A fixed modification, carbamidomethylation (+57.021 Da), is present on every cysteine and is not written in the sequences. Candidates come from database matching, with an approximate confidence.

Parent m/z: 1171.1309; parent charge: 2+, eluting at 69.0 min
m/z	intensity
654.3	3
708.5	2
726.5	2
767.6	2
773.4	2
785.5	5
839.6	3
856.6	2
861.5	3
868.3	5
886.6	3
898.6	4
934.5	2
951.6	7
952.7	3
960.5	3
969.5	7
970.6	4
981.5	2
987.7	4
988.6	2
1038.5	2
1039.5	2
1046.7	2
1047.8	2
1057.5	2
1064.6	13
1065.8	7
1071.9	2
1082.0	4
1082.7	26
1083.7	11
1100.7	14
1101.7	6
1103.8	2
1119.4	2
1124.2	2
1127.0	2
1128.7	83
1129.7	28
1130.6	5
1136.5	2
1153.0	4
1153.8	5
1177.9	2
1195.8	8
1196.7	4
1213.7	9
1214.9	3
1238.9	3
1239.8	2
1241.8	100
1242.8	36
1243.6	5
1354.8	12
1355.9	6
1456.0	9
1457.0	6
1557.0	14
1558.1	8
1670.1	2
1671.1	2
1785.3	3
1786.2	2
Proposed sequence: IDQSLDITTILPAVQEAIESGK (prob. 0.90)
Chemical formula: C102H173N25O37; Theoretical neutral mass: 2340.2424 Da; Precursor error: +2.1 ppm; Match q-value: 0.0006; Source protein: Glutamate synthase [NADPH] large chain (gltA, P39812); Position in protein: 1217-1238; Observed mass: 2340.247 Da; Residues whose order the peaks leave open: I1-D6, P12-A13, Q15-K22
Identified fragments:
b7-18 767.6
b7 785.5
y8 861.5
b8 886.6
y9 960.5
b9 987.7
b9 13C 988.6
b10-18 1082.7
b10 1100.7
b10 13C 1101.7
y11 1128.7
y11 13C 1129.7
b11-18 1195.8
b11 1213.7
b11 13C 1214.9
y12 1241.8
y12 13C 1242.8
y13 1354.8
y13 13C 1355.9
y14 1456.0
y14 13C 1457.0
y15 1557.0
y15 13C 1558.1
y16 1670.1
y16 13C 1671.1

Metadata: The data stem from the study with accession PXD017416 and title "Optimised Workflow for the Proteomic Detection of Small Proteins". Organism(s): Bacillus subtilis subsp. subtilis str. 168. Sample details: strain: 168 trp+; material: cells (intracellular proteins); extract: Lys-C digest; method: LTQ Orbitrap Elite, CID. The technique used to fragment the peptides was CID. Low-resolution MS/MS; allow 0.5 m/z on fragment masses.